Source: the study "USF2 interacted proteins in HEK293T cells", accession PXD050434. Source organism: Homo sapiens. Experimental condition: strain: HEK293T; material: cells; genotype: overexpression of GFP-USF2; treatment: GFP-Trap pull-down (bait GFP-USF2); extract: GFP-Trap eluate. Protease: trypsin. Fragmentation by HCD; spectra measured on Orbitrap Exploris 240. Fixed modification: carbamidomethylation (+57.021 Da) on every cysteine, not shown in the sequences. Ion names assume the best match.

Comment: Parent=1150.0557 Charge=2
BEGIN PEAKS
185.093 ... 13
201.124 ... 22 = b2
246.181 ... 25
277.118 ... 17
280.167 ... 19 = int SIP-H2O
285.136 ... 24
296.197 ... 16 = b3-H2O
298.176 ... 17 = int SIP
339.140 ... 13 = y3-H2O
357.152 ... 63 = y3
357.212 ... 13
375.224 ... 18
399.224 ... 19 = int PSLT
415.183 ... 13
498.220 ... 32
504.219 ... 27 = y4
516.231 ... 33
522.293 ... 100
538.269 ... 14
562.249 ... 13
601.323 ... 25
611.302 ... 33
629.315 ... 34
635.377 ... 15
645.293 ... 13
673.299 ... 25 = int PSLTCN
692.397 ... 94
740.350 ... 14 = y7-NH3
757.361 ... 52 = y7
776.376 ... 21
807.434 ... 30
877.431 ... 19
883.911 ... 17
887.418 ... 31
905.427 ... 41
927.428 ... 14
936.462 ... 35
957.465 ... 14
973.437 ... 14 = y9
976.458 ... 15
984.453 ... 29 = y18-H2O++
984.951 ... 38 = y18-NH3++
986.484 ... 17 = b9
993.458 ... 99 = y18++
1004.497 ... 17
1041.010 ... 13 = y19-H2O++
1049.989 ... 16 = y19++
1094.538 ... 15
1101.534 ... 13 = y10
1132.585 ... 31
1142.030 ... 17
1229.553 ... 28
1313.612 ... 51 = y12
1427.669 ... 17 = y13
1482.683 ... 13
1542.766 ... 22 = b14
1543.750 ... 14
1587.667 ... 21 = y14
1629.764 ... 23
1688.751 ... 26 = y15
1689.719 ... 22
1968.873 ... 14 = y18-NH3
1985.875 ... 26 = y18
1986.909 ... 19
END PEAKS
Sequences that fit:
  LSIPSLTCNPDKTDGPVFHSN: 0.99
PTMs: only the fixed ones
Elemental formula: C99H155N27O34S
Theoretical neutral mass: 2298.0950 Da
Explained intensity: 42%
Cleavages seen: 11 of 20
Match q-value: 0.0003
Organism: Homo sapiens
Observed mass: 2298.097 Da
Peptide ends: one end was not made by the enzyme